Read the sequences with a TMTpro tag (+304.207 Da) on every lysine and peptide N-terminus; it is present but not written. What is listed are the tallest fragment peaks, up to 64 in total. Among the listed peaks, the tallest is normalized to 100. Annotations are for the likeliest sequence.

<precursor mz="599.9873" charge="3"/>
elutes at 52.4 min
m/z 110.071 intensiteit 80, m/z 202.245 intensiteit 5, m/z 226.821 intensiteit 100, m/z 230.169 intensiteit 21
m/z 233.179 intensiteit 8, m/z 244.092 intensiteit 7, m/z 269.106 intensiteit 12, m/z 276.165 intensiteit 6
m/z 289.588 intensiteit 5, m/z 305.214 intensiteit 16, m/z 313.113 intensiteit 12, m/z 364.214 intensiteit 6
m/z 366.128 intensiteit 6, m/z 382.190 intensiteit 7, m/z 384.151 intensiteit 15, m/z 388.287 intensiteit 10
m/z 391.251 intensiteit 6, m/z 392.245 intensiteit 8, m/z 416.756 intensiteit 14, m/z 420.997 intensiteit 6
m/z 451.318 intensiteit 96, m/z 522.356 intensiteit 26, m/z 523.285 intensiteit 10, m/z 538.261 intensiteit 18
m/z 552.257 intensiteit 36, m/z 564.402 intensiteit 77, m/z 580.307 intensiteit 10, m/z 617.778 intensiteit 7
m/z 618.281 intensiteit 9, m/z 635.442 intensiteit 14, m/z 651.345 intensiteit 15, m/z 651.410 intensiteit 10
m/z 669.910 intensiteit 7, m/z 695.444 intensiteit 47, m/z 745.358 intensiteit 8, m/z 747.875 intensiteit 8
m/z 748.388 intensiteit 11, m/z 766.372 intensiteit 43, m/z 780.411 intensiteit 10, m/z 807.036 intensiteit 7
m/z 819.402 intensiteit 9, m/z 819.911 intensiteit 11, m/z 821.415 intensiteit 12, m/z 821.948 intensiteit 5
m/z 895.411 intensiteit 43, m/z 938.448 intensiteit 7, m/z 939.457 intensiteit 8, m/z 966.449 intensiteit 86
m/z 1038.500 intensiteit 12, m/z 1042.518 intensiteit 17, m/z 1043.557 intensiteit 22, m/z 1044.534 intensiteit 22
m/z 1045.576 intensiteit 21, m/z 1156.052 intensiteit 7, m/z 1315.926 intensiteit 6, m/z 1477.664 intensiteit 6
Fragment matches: 451.318 is y1 +K, 564.402 is y2 +I, 695.444 is y3 +M, 416.756 is y4++ +H, 392.245 is b1 +S, 523.285 is b2 +M, 580.307 is b3 +G, 651.345 is b4 +A, 766.372 is b5 +D, 895.411 is b6 +E, 966.449 is b7 +A, 552.257 is b8++ +H, 617.778 is b9++ +M, 938.448 is a7, 244.092 is int GAD, 269.106 is int HM, 382.190 is int HMI, 110.071 is immonium H, 305.214 is intact tag, 618.281 is b9++ isotope, 939.457 is a7 isotope
Possible sequences: {"SMGADEAHMIK": "confident, 99%"}
Bond coverage: 10 of 10
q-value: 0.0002
Protein match: Alanine--tRNA ligase (alaS, P61698)
Order not fixed by the main ion series: none

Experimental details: The sample derives from Bdellovibrio bacteriovorus HD100. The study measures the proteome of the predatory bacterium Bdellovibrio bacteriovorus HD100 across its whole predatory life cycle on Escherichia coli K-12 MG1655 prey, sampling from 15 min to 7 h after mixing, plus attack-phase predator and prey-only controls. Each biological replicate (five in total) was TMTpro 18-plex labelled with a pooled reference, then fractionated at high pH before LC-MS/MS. Experimental condition: strain: HD100 and K-12 MG1655; material: cell pellet; genotype: wild type; medium: Ca/HEPES buffer. Proteolysis was carried out with trypsin. Measured on Orbitrap Fusion Lumos.